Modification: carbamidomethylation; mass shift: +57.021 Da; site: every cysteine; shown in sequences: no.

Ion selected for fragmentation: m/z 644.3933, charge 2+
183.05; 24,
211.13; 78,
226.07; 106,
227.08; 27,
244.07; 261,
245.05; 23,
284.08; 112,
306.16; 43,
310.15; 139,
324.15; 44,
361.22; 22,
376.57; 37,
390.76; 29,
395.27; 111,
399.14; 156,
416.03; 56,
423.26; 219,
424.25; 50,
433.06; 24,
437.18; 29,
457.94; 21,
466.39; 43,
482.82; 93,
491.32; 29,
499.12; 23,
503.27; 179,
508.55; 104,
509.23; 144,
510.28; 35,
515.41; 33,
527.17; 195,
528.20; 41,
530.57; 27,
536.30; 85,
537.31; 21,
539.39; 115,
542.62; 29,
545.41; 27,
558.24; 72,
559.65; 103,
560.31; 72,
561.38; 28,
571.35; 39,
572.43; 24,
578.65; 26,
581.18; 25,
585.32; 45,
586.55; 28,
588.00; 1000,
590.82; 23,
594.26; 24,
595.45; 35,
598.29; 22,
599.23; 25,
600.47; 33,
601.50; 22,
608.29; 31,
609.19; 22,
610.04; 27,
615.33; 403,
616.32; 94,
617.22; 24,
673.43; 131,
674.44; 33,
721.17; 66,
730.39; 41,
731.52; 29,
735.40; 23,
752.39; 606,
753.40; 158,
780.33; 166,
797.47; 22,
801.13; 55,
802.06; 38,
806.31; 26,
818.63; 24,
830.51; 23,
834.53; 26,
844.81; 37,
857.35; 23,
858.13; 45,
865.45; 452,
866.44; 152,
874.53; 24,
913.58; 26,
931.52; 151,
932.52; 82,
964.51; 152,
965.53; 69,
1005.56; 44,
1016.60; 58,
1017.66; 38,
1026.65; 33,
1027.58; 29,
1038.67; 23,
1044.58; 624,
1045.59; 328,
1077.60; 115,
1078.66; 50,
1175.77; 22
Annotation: 183.05 a_2; 211.13 b_2; 226.07 y_2-H2O; 244.07 y_2; 306.16 b_3-H2O; 324.15 b_3; 395.27 a_4; 423.26 b_4; 424.25 b_4 13C; 482.82 y_10 2+; 536.30 b_5; 537.31 b_5 13C; 539.39 y_11 2+; 558.24 y_6; 588.00 y_12 2+; 598.29 y_7-NH3; 615.33 y_7; 616.32 y_7 13C; 673.43 b_6; 674.44 b_6 13C; 730.39 b_7; 752.39 y_8; 753.40 y_8 13C; 865.45 y_9; 866.44 y_9 13C; 874.53 b_9; 913.58 b_10-H2O; 931.52 b_10; 932.52 b_10 13C; 964.51 y_10; 965.53 y_10 13C; 1016.60 a_11; 1026.65 b_11-H2O; 1044.58 b_11; 1045.59 b_11 13C; 1077.60 y_11; 1078.66 y_11 13C
Best hit: IPLVLHGGSGIPK, probability 99%
Modifications: none
Molecular formula: C60H102N16O15
Theoretical neutral mass: 1286.7711 Da
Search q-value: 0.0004
From protein: Fructose-bisphosphate aldolase (fba, Q602D6)
Observed mass: 1286.772 Da
Residues the ladder does not order: G8-S9, P12-K13

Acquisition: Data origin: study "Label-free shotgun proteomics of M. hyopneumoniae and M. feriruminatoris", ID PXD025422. Organisms in this study: Mesomycoplasma hyopneumoniae 232 and Mycoplasma feriruminatoris. Digest: trypsin. Spectra were recorded on LTQ Orbitrap Velos using CID fragmentation. Fragments were measured at unit resolution, so match them within 0.5 m/z.